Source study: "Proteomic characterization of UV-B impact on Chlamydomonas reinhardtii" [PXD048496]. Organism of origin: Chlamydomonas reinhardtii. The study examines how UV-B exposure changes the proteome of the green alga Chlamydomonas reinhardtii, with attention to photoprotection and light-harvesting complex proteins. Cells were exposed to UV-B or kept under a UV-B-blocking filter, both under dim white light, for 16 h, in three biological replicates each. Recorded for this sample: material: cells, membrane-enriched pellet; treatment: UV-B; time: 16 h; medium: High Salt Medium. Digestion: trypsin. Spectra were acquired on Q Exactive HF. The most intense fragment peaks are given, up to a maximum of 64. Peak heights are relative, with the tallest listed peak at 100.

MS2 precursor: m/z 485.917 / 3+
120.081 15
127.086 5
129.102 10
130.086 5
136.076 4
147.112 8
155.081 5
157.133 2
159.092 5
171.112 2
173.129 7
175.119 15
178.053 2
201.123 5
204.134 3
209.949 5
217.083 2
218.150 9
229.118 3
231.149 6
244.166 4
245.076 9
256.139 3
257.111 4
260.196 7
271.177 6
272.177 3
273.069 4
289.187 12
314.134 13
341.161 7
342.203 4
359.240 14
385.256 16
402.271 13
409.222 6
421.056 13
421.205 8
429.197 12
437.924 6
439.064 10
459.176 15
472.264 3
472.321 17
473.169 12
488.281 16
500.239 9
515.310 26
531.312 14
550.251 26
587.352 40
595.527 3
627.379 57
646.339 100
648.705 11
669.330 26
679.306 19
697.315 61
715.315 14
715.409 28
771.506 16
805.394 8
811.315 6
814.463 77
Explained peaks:
147.112  y1
218.150  y2
289.187  y3
402.271  y4
531.312  y5
646.339  y6
421.205  b3
550.251  b4
697.315  b5
129.102  y1-H2O
130.086  y1-NH3
201.123  y2-NH3
271.177  y3-H2O
679.306  b5-H2O
429.197  int(DELA)
120.081  Imm-F
136.076  Imm-Y
Sequences that fit:
* KYEEFIDELAAK - confident, 99%
Modified residues: none; Elemental formula: C67H102N14O22; Calculated monoisotopic mass: 1454.7293 Da; Explained intensity: 37%; Cleavages seen: 9 of 11; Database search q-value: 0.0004; Species: Chlamydomonas reinhardtii; Measured neutral mass: 1454.729 Da